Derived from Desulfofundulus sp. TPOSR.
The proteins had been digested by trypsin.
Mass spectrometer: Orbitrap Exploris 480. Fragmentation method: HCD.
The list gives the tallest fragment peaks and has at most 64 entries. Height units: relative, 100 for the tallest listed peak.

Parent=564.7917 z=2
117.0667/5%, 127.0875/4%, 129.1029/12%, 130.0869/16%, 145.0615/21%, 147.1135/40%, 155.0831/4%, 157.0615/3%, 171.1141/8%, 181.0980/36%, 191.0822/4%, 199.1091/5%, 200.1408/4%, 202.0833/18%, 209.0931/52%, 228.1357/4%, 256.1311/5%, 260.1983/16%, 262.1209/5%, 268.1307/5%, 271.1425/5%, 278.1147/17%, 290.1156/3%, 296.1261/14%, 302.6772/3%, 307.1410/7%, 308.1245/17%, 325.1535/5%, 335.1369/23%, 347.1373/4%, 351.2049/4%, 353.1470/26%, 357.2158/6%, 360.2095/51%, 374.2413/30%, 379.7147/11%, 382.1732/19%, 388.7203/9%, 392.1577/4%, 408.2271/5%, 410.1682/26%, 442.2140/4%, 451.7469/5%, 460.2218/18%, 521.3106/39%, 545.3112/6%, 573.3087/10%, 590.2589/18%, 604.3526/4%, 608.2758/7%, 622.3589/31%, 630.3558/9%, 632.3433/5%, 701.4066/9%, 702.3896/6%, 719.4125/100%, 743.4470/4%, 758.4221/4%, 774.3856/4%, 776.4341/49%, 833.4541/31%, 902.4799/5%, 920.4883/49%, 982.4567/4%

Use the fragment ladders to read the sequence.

At charge 2+, a precursor m/z of 564.7917 gives a neutral mass of 1127.569 Da.

Starting from water plus a proton (19.018), the y series reads from the C-terminus:
y1 147.1135: +128.0957 = K
y2 260.1983: +113.0848 = L/I
y3 374.2413: +114.0430 = N
y4 521.3106: +147.0693 = F
y5 622.3589: +101.0483 = T
y6 719.4125: +97.0536 = P
y7 776.4341: +57.0216 = G
y8 833.4541: +57.0200 = G
y9 920.4883: +87.0342 = S
What remains between the final y ion and the whole peptide (MH+)? 208.09 = a gap consistent with A + H

b ladder, read from the N-terminal end, beginning with a proton (1.007):
b2 209.0931: +208.0858 = a gap consistent with A + H
b3 296.1261: +87.0330 = S
b4 353.1470: +57.0209 = G
b5 410.1682: +57.0212 = G
b7 608.2758: +198.1076 = a gap consistent with P + T

These steps get as far as (208.0858 Da)SGGPTFNLK, leaving the gaps open. L = Leu or Ile.

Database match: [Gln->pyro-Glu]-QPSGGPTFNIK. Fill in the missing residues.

Gap 208.0858 -> [Gln->pyro-Glu]-QP (208.085)
Peptide mass: 1127.561 Da (calculated).

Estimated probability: 0.99
Explained peaks:
- 117.0667: SG-CO internal
- 127.0875: GP-CO internal
- 129.1029: y1-H2O
- 130.0869: y1-NH3
- 145.0615: SG internal
- 147.1135: y1
- 155.0831: GP internal
- 171.1141: PT-CO internal
- 181.0980: a2
- 191.0822: b2-H2O
- 199.1091: PT internal
- 200.1408: NI-CO internal
- 202.0833: SGG internal
- 209.0931: b2
- 228.1357: NI internal
- 256.1311: GPT internal
- 260.1983: y2
- 262.1209: FN internal
- 268.1307: a3
- 278.1147: b3-H2O
- 296.1261: b3
- 302.6772: y5-H2O++
- 325.1535: a4
- 335.1369: b4-H2O
- 351.2049: y6-H2O++
- 353.1470: b4
- 357.2158: y3-NH3
- 360.2095: y6++
- 374.2413: y3
- 379.7147: y7-H2O++
- 382.1732: a5
- 388.7203: y7++
- 392.1577: b5-H2O
- 408.2271: y8-H2O++
- 410.1682: b5
- 451.7469: y9-H2O++
- 460.2218: PTFN internal
- 521.3106: y4
- 573.3087: PTFNI internal
- 590.2589: b7-H2O
- 604.3526: y5-H2O
- 608.2758: b7
- 622.3589: y5
- 701.4066: y6-H2O
- 702.3896: y6-NH3
- 719.4125: y6
- 758.4221: y7-H2O
- 776.4341: y7
- 833.4541: y8
- 902.4799: y9-H2O
- 920.4883: y9